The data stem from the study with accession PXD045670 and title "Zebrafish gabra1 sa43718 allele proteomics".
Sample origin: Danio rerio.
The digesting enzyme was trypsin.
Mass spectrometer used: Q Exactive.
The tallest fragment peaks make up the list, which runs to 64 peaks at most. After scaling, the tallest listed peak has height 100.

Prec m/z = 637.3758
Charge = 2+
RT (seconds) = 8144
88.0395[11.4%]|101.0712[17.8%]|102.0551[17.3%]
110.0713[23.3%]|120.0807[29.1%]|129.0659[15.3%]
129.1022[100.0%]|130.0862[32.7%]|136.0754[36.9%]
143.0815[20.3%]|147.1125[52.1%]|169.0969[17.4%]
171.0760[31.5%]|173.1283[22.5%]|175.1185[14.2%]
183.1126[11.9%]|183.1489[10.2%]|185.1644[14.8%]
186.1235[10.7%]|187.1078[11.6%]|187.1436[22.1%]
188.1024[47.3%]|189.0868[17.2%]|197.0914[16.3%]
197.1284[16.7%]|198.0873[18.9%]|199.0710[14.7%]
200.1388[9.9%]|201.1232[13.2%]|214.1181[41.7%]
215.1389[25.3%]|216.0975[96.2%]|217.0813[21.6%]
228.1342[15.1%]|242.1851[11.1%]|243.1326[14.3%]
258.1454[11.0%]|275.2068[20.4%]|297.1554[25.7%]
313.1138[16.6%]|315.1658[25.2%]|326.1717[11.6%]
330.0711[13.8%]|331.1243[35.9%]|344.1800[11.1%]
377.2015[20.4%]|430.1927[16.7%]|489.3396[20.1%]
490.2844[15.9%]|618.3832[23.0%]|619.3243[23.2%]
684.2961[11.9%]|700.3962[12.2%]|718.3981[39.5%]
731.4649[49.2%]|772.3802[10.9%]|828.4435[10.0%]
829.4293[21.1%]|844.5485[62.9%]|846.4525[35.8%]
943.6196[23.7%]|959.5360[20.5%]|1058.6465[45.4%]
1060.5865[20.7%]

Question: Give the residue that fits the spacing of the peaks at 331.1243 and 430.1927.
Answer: Gap: 99.0684 | Match: valine (V) | Residue mass: 99.0684

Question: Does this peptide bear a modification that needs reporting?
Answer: Negative.

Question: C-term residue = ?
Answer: The residue is lysine (K).

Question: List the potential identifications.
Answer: NTDVLLETLKK
ID confidence: 0.90

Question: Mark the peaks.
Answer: 129.1022: y1-H2O, 216.0975: b2, 844.5485: y7, 147.1125: y1, 731.4649: y6, 188.1024: a2, 1058.6465: y9, 331.1243: b3, 130.0862: y1-NH3, 943.6196: y8, 618.3832: y5, 275.2068: y2, 489.3396: y4, 198.0873: b2-H2O, 102.0551: imm. E, 430.1927: b4, 313.1138: b3-H2O, 199.0710: b2-NH3, 326.1717: int. LET-H2O, 88.0395: imm. D, 344.1800: int. LET
Apparently also in the isolation window: VNTLQVELTEK, charge 2, m/z 637.35; its peaks: 214.1181: b2, 315.1658: b3, 377.2015: y3, 490.2844: y4, 619.3243: y5, 718.3981: y6, 846.4525: y7, 959.5360: y8, 1060.5865: y9